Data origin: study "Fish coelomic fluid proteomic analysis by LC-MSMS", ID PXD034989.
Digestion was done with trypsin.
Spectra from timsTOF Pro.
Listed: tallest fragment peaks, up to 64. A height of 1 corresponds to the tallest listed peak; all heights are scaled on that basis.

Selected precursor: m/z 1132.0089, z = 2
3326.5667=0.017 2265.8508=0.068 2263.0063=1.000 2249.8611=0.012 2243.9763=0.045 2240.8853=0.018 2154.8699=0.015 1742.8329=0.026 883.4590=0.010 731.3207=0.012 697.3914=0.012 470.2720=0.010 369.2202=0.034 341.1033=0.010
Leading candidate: GSDSSSPLTGEC[Carbamidomethyl]TTADNITPPR (90%)
Formula: C90H147N27O39S; Mass error: -1.7 ppm; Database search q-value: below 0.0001; Measured neutral mass: 2262.003 Da; Stretches of unproven order: G1-S6, P7-L8, T9-T14, A15-D16, N17-I18, P20-R22
Ion assignments:
3326.5667=0.017[n/a] 2265.8508=0.068[n/a] 2263.0063=1.000[p+] 2249.8611=0.012[n/a] 2243.9763=0.045[n/a] 2240.8853=0.018[n/a] 2154.8699=0.015[n/a] 1742.8329=0.026[y(16)+] 883.4590=0.010[y(8)+] 731.3207=0.012[b(8)+] 697.3914=0.012[y(6)+] 470.2720=0.010[y(4)+] 369.2202=0.034[y(3)+] 341.1033=0.010[n/a]